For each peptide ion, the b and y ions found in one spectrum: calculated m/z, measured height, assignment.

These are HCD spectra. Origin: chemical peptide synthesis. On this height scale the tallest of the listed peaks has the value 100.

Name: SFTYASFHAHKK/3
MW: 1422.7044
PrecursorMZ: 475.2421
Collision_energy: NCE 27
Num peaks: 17
147.113 8 y1
235.108 18 b2
275.208 3 y2
310.685 1 y5²⁺
336.155 6 b3
384.219 2 y6²⁺
412.267 2 y3
427.735 5 y7²⁺
463.254 26 y8²⁺
483.304 6 y4
544.785 31 y9²⁺
595.309 100 y10²⁺
620.363 3 y5
668.844 4 y11²⁺
767.431 3 y6
854.463 6 y7
925.500 12 y8

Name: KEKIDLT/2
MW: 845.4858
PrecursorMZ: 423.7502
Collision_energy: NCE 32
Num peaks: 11
120.066 100 y1
233.150 52 y2
258.145 25 b2
307.679 24 b5²⁺
364.221 14 b6²⁺
386.240 16 b3
499.324 21 b4
589.356 9 y5
614.351 72 b5
718.398 28 y6
727.435 29 b6

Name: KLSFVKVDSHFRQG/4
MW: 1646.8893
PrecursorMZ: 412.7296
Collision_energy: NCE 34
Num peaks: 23
204.098 6 y2
242.186 3 b2
322.667 36 y5²⁺
329.218 3 b3
360.199 24 y3
366.183 41 y6²⁺
391.544 2 y10³⁺
423.696 23 y7²⁺
440.567 5 y11³⁺
469.577 14 y12³⁺
473.230 35 y8²⁺
476.287 8 b4
507.267 100 y4
537.278 61 y9²⁺
575.355 3 b5
586.812 20 y10²⁺
644.326 17 y5
660.346 8 y11²⁺
703.862 12 y12²⁺
731.358 35 y6
846.385 44 y7
945.454 32 y8
1073.549 8 y9

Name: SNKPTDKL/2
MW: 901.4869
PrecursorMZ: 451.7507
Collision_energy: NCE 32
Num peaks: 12
132.102 16 y1
202.082 21 b2
260.197 25 y2
287.166 3 y5²⁺
330.177 4 b3
351.213 9 y6²⁺
375.224 18 y3
408.235 6 y7²⁺
476.271 10 y4
573.324 100 y5
643.305 14 b6
701.419 23 y6

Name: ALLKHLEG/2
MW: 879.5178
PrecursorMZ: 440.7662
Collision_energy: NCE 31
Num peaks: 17
185.128 65 b2
205.082 12 y2
282.187 8 b5²⁺
292.164 1 y5²⁺
298.213 8 b3
318.166 6 y3
338.729 6 b6²⁺
348.706 31 y6²⁺
403.250 16 b7²⁺
405.248 33 y7²⁺
426.307 6 b4
455.225 91 y4
563.366 36 b5
583.320 69 y5
676.450 29 b6
696.404 100 y6
809.488 10 y7

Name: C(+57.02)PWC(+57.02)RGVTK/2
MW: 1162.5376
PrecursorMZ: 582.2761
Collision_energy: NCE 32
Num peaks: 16
147.113 94 y1
248.160 60 y2
258.091 35 b2
404.250 8 y4
409.165 8 b6²⁺
444.170 24 b3
453.734 34 y7²⁺
458.699 18 b7²⁺
502.261 100 y8²⁺
509.223 28 b8²⁺
560.352 11 y5
720.382 39 y6
906.461 75 y7
916.392 32 b7
1003.514 19 y8
1017.439 26 b8

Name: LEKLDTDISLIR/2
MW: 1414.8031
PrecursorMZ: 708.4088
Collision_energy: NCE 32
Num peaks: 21
175.119 16 y1
243.134 12 b2
288.203 4 y2
371.229 9 b3
401.287 2 y3
484.313 21 b4
488.319 11 y4
587.346 55 y10²⁺
599.340 5 b5
601.403 31 y5
651.867 9 y11²⁺
700.388 1 b6
716.430 14 y6
815.415 2 b7
817.478 41 y7
928.499 2 b8
932.505 100 y8
1045.589 90 y9
1128.615 1 b10
1173.684 22 y10
1302.726 2 y11

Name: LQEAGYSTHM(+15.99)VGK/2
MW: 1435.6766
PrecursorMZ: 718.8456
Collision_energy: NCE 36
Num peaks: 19
147.113 8 y1
204.134 32 y2
242.150 100 b2
303.203 14 y3
371.193 32 b3
442.230 4 b4
450.238 21 y4
469.724 3 y8²⁺
498.234 7 y9²⁺
533.753 3 y10²⁺
587.297 22 y5
617.282 7 b11²⁺
662.314 4 b6
688.345 10 y6
775.377 22 y7
938.440 10 y8
995.461 28 y9
1066.499 23 y10
1195.541 21 y11